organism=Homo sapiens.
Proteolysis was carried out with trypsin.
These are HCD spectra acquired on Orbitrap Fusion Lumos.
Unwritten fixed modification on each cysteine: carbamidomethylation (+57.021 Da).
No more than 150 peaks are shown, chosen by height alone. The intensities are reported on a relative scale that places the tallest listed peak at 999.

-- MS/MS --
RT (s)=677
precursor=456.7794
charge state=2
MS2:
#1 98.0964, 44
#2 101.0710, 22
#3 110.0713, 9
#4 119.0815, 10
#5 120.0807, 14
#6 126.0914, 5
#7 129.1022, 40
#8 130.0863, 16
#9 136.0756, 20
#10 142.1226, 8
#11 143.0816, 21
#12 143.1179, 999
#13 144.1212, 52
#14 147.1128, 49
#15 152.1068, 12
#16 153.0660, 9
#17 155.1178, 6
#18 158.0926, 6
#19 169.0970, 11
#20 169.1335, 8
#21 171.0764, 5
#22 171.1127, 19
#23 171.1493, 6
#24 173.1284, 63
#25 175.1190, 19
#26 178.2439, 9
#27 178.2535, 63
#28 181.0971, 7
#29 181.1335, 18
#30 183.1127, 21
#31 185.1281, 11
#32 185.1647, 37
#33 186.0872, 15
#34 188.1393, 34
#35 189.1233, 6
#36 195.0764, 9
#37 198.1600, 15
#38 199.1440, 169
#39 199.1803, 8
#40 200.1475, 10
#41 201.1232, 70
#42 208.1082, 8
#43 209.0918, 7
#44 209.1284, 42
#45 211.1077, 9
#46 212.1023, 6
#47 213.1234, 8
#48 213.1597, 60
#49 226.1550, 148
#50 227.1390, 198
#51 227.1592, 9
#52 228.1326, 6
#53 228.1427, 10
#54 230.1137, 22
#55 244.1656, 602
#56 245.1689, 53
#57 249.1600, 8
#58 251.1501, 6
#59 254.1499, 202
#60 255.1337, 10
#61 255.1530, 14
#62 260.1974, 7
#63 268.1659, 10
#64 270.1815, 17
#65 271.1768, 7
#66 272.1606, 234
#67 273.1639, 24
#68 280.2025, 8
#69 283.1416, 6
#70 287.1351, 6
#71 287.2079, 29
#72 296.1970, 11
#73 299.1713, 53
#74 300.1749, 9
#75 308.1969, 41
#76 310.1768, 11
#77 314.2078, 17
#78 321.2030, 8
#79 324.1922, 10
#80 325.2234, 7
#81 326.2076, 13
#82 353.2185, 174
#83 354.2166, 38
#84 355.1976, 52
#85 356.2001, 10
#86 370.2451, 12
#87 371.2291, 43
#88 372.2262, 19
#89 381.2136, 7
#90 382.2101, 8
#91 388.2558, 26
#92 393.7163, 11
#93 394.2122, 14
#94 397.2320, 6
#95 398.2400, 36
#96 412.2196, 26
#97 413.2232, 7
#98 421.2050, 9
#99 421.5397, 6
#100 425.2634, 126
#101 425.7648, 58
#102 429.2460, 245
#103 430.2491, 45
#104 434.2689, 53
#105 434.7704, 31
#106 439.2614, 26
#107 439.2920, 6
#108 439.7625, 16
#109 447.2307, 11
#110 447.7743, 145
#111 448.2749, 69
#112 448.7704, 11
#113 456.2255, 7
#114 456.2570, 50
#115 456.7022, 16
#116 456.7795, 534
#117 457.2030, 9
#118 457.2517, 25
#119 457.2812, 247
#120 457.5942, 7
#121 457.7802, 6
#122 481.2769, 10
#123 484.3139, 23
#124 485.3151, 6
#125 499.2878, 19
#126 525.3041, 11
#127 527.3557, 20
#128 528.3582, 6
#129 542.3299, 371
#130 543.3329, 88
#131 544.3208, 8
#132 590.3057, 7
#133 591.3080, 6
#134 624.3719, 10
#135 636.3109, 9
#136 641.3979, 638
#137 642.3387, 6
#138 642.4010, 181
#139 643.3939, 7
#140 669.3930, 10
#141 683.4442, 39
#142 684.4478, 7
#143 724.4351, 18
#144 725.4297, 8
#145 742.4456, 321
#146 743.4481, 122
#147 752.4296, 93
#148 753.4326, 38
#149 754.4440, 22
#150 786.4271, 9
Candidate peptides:
* EIKVAQPK, very likely
Formula: C41H73N11O12; Intensity explained: 46%; Observed mass: 911.544 Da; Termini: one end was not made by the enzyme
Interpreted peaks:
- y1, 147.1128
- y2, 244.1656
- y3, 372.2262
- y5, 542.3299
- b3, 371.2291
- b6, 669.3930
- y1-H2O, 129.1022
- y1-NH3, 130.0863
- y2-H2O, 226.1550
- y2-NH3, 227.1390
- y3-H2O, 354.2166
- y3-NH3, 355.1976
- y5-NH3, 525.3041
- b3-H2O, 353.2185
- a6, 641.3979
- p-H2O 2+, 447.7743
- p 2+, 456.7795
- internal VAQ, 299.1713
- immonium Q, 101.0710
- y2-H2O isotope, 227.1592
- y2-NH3 isotope, 228.1427
- y2 isotope, 245.1689
- internal VAQ isotope, 300.1749
- y3-NH3 isotope, 356.2001
- p-H2O 2+ isotope, 448.2749
- p 2+ isotope, 457.2812
- p 2+ 2nd isotope, 457.7802
- y5 isotope, 543.3329
- a6 isotope, 642.4010